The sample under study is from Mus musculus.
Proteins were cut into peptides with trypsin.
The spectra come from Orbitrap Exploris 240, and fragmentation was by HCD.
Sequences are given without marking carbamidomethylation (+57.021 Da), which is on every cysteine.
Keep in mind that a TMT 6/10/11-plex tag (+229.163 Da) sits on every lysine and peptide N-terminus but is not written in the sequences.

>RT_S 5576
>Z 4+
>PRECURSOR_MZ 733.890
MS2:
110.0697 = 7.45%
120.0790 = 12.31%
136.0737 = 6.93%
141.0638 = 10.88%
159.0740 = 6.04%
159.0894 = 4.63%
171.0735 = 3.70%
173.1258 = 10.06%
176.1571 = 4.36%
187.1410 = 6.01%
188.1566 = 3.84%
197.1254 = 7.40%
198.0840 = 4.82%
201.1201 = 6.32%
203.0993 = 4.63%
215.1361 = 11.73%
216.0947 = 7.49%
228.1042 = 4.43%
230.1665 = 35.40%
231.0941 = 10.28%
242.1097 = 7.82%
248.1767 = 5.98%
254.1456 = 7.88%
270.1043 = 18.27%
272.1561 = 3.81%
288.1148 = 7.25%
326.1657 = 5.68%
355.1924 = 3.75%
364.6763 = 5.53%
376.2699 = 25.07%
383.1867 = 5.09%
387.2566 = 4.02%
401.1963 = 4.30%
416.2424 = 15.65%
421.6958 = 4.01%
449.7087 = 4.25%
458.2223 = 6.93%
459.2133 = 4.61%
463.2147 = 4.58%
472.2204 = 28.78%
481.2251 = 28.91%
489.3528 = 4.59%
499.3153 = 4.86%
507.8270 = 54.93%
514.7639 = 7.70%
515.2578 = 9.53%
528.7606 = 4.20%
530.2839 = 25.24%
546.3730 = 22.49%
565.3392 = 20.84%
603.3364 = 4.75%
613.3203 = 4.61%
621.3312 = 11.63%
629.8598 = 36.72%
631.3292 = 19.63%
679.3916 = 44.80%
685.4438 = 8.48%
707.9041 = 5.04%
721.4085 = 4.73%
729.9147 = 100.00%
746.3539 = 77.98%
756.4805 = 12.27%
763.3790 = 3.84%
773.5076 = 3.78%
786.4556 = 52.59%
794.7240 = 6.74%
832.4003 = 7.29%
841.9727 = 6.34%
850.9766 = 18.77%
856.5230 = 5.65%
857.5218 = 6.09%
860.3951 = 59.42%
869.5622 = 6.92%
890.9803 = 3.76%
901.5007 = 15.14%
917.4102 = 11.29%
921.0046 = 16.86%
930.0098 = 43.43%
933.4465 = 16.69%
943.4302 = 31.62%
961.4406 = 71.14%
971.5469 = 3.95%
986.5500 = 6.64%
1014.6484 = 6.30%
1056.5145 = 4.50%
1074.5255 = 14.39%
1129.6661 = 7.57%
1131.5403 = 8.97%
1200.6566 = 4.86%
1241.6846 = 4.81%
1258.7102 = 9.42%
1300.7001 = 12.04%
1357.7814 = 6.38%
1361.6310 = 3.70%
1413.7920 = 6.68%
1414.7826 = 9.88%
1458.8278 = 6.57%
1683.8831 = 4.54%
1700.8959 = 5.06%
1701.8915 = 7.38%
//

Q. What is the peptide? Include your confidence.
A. WNTDNTLGTEITVEDQLARGLK [99%]

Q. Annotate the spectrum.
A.
141.0638  internal GT-H2O
159.0740  internal GT
159.0894  W immonium
173.1258  internal TV-CO
187.1410  internal TL-CO
197.1254  internal TL-H2O
198.0840  internal NT-H2O
201.1201  internal TV
203.0993  internal TE-CO
215.1361  internal TL
216.0947  internal NT
230.1665  intact tag
231.0941  internal TE
254.1456  internal TLG-H2O
270.1043  internal GTE-H2O
272.1561  internal TLG
288.1148  internal GTE
376.2699  y1
387.2566  y5++
401.1963  internal LGTE
416.2424  b1
489.3528  y2
499.3153  y7-NH3++
507.8270  y7++
530.2839  b2
546.3730  y3
565.3392  y8++
603.3364  a3
613.3203  b3-H2O
629.8598  y9++
631.3292  b3
679.3916  y10++
685.4438  y4-NH3
721.4085  y11-NH3++
729.9147  y11++
746.3539  b4
756.4805  y5-NH3
773.5076  y5
786.4556  y12++
832.4003  a5
841.9727  y13-H2O++
850.9766  y13++
860.3951  b5
869.5622  y6-NH3
901.5007  y14++
921.0046  y15-H2O++
930.0098  y15++
933.4465  a6
943.4302  b6-H2O
961.4406  b6
986.5500  y16++
1014.6484  y7
1056.5145  b7-H2O
1074.5255  b7
1129.6661  y8
1131.5403  b8
1241.6846  y9-NH3
1258.7102  y9
1357.7814  y10
1361.6310  b10
1458.8278  y11

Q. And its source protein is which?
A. Non-selective voltage-gated ion channel VDAC1 (Vdac1, Q60932), residues 88 to 109.

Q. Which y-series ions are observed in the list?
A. y1, y2, y3, y5, y7, y8, y9, y10, y11, y12, y13, y14, y15 and y16.